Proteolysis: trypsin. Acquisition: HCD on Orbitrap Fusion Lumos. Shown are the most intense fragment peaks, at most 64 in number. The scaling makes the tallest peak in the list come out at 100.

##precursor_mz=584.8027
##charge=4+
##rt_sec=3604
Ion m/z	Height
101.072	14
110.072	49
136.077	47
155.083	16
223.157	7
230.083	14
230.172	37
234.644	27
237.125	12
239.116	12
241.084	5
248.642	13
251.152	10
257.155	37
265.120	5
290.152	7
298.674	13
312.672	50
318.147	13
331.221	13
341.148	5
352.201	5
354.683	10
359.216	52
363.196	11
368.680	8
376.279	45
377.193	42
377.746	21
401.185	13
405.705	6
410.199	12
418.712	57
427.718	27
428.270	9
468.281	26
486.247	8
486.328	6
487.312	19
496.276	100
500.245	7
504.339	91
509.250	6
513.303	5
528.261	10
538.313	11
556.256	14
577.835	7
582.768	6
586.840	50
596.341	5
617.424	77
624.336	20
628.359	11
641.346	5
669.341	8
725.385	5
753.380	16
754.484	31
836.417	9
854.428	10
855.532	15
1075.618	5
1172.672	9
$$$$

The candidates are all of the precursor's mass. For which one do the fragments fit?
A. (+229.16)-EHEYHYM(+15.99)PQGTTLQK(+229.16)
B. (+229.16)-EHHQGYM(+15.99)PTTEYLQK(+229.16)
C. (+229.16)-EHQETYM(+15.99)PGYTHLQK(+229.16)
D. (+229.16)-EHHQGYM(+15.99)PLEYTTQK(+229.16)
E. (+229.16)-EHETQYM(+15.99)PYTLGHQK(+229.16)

Answer: C
b and y ions matched to peaks: 6 for A, 6 for B, 22 for C, 5 for D and 13 for E.

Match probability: 0.99
Assignments:
  376.279 y1
  504.339 y2
  617.424 y3
  754.484 y4
  377.746 y4^2
  855.532 y5
  428.270 y5^2
  1075.618 y7
  538.313 y7^2
  1172.672 y8
  586.840 y8^2
  359.216 b1
  496.276 b2
  248.642 b2^2
  624.336 b3
  312.672 b3^2
  753.380 b4
  377.193 b4^2
  854.428 b5
  427.718 b5^2
  509.250 b6^2
  582.768 b7^2
  486.328 y2-H2O
  487.312 y2-NH3
  577.835 y8-H2O^2
  368.680 b4-NH3^2
  836.417 b5-H2O
  418.712 b5-H2O^2
  500.245 b6-H2O^2
  331.221 a1
  468.281 a2
  596.341 a3
  725.385 a4
  155.083 internal-PG
  223.157 internal-HL-CO
  237.125 internal-TY-CO
  239.116 internal-TH
  251.152 internal-HL
  265.120 internal-TY
  318.147 internal-PGY
  352.201 internal-THL
  556.256 internal-PGYTH
  669.341 internal-PGYTHL
  101.072 immonium Q
  110.072 immonium H
  136.077 immonium Y
  230.172 cleaved tag